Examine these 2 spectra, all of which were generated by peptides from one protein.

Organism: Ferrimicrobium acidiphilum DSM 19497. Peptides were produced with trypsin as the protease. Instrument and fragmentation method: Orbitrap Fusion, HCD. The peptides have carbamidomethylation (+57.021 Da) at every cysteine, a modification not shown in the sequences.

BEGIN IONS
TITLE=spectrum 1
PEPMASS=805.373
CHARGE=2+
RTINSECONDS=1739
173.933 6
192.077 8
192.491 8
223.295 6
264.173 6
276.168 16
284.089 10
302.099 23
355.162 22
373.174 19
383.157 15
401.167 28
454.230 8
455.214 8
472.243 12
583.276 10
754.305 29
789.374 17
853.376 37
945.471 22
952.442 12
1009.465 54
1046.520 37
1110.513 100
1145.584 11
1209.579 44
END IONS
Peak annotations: 276.168 (y2) | 284.089 (b3-H2O) | 302.099 (b3) | 373.174 (a4) | 383.157 (b4-H2O) | 401.167 (b4) | 583.276 (b6-H2O) | 754.305 (y6) | 789.374 (y7-CH4SO) | 853.376 (y7) | 945.471 (y9-CH4SO) | 952.442 (y8) | 1009.465 (y9) | 1046.520 (y10-CH4SO) | 1110.513 (y10) | 1145.584 (y11-CH4SO) | 1209.579 (y11)
Interpretation: EGDVVTGVVSQ[Deamidated]M[Oxidation]DTR
Assignment confidence: fairly high, 95%
Competing matches: none

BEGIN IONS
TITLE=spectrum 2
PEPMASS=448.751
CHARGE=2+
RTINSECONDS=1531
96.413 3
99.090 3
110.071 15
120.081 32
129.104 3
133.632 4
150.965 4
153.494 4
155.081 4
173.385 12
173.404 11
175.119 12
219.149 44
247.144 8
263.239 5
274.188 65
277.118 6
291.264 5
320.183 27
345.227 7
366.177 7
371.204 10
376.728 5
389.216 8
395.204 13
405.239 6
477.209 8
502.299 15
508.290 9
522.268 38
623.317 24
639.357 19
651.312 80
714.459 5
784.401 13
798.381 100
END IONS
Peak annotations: 110.071 (imm(H)) | 175.119 (y1) | 274.188 (y2) | 320.183 (y5²⁺) | 366.177 (int(HID)) | 371.204 (y3-H2O) | 376.728 (y6²⁺) | 389.216 (y3) | 395.204 (b4) | 405.239 (y7²⁺) | 502.299 (y4) | 508.290 (b5) | 623.317 (b6) | 639.357 (y5)
Interpretation: SGLHIDVR
Assignment confidence: high, 99%
Competing matches: none

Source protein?
Transcription termination/antitermination protein NusA (nusA, A0A0D8FWS4).

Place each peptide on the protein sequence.
EGDVVTGVVSQMDTR (115-129), SGLHIDVR (312-319).

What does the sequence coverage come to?
6% of the sequence (23 out of 387 residues).